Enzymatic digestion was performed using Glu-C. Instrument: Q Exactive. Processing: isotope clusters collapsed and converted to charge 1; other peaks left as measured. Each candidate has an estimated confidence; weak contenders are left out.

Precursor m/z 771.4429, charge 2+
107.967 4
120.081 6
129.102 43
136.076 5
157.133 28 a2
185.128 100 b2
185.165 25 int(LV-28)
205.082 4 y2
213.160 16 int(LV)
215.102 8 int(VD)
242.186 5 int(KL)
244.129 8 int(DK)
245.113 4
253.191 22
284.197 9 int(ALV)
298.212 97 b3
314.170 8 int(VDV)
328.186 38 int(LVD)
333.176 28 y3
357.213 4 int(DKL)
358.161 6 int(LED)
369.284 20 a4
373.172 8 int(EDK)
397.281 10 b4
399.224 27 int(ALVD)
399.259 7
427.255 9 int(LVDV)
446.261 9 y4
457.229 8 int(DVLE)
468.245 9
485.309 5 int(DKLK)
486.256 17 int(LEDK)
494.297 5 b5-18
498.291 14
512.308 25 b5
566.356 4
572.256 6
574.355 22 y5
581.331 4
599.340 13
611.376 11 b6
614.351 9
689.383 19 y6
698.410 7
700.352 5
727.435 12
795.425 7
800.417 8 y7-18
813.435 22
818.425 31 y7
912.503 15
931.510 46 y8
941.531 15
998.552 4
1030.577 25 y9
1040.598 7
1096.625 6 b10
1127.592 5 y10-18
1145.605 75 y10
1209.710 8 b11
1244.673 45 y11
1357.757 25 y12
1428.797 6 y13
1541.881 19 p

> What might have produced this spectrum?
LALVDVLEDKLKGE (good)

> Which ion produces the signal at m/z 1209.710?
Assignment for m/z 1209.710: b11, i.e. the first 11 residues (LALVDVLEDKL), charge 1+.

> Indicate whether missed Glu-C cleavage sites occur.
The number of missed sites is 1: after E8.

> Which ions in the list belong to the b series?
b2, b3, b4, b5, b6, b10 and b11.